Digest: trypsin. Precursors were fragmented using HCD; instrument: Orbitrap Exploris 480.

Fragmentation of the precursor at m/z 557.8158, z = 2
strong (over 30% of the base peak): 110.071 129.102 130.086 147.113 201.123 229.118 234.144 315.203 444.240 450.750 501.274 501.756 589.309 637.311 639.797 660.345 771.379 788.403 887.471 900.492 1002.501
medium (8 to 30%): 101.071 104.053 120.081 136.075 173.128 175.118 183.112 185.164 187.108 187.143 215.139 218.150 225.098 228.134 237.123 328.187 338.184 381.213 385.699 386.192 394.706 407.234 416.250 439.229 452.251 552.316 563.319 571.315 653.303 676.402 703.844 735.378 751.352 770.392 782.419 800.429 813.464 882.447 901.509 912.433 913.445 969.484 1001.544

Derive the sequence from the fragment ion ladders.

The precursor ion at m/z 557.8158 carries charge 2+, so its neutral mass is 1113.617 Da.

y ions: C-terminus first, starting mass water plus a proton (19.018):
y1 147.113: +128.095 = K
y2 218.150: +71.037 = A
y3 315.203: +97.053 = P
y4 416.250: +101.047 = T
y5 563.319: +147.069 = F
y6 676.402: +113.083 = L/I
y7 813.464: +137.062 = H
y8 900.492: +87.028 = S
y9 1001.544: +101.052 = T
Step from the last y ion to MH+: 113.08 = L/I

Starting from a proton (1.007), the b series reads from the N-terminus:
b2 215.139: +214.132 = a gap consistent with L/I + T
b4 439.229: +224.090 = a gap consistent with H + S
b5 552.316: +113.087 = L/I
b7 800.429: +248.113 = a gap consistent with F + T
End of the b ladder to MH+ - H2O: 296.18 = a gap, not read here

It matches ITSHIFTPAK, which is 1113.618 Da by calculation. The mass differences alone cannot distinguish L from I.

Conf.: 99%
Labelled peaks:
110.071 → imm. H
120.081 → imm. F
129.102 → y1-H2O
130.086 → y1-NH3
147.113 → y1
187.143 → a2
201.123 → y2-NH3
215.139 → b2
218.150 → y2
315.203 → y3
338.184 → SHI internal
407.234 → y7 2+
416.250 → y4
439.229 → b4
450.750 → y8 2+
501.274 → y9 2+
552.316 → b5
563.319 → y5
676.402 → y6
782.419 → b7-H2O
800.429 → b7
813.464 → y7
900.492 → y8
1001.544 → y9
Probably co-isolated: LDVQAHAFSK (2+, m/z 558.29): b2 229.118, y2 234.144, b3 328.187, y3 381.213, y4 452.251, y5 589.309, y6 660.345, b7 735.378, y7 788.403, b8 882.447, y8 887.471, b9 969.484, y9 1002.501